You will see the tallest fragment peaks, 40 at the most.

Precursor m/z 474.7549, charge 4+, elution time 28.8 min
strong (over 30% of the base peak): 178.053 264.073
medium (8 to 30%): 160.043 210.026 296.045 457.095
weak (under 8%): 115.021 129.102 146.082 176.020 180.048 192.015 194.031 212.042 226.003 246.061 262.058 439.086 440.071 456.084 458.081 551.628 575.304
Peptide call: DKPLLEKSHC[Carbamidomethyl]IAEVEK, 0.60
Observed mass: 1894.990 Da
What each peak is:
| m/z | ion |
|---|---|
| 129.102 | y1-H2O |
| 551.628 | y14+++ |
| 575.304 | y5 |

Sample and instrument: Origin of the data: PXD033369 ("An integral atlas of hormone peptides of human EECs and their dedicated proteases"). Origin (species): Homo sapiens. Conditions of this sample: genotype: wild type. No protease digestion was performed before the peptides were measured. Spectrometer: Orbitrap Exploris 480.